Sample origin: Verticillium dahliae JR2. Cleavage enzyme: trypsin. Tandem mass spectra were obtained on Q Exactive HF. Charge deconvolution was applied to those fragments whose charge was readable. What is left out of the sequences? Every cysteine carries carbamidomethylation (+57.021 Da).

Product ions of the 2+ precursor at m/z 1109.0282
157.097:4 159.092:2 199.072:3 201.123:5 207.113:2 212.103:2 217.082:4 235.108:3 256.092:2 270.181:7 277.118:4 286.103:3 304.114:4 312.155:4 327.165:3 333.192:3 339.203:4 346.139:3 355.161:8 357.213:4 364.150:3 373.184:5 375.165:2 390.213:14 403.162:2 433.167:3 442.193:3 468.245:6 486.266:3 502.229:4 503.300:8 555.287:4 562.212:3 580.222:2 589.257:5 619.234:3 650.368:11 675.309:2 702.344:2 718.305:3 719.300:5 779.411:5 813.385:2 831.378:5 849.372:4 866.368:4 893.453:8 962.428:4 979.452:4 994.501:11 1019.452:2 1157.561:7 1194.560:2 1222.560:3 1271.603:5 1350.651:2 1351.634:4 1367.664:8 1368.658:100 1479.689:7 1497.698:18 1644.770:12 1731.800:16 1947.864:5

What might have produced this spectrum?
1. GVLSESFEPNYTNEFLGWK 99%

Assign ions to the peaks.
y11 at 1368.66, y12 at 1497.70, y14 at 1731.80, y3 at 390.21, y13 at 1644.77, y8 at 994.50, y5 at 650.37, y4 at 503.30, y7 at 893.45, y9 at 1157.56, b3 at 270.18, y12-H2O at 1479.69, b5-H2O at 468.25, y6 at 779.41, y3-NH3 at 373.18, y10 at 1271.60, int(PNYTNE) at 719.30, int(LS) at 201.12, y16 at 1947.86, y11-NH3 at 1351.63, b4 at 357.21, int(SES) at 304.11, int(SE) at 217.08, b2 at 157.10, b4-H2O at 339.20, int(FE) at 277.12, int(SES-H2O) at 286.10, int(ESF) at 364.15, y2 at 333.19, int(SF) at 235.11, y4-NH3 at 486.27, int(SE-H2O) at 199.07, int(ESF-H2O) at 346.14, int(PNY) at 375.17, b7-H2O at 702.34, imm(W) at 159.09, int(PN) at 212.10, int(SF-CO) at 207.11, y11-H2O at 1350.65

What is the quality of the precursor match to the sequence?
The calculated m/z equals 1109.0286; accordingly, the error equals -0.3 ppm.

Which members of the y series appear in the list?
y2, y3, y4, y5, y6, y7, y8, y9, y10, y11, y12, y13, y14 and y16.

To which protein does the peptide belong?
Thiamine pyrimidine synthase (BJF96_g6495, A0AA45AKF8), residues 607 to 625; it is shared, with other genes numbering 1.

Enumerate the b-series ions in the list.
b2, b3 and b4.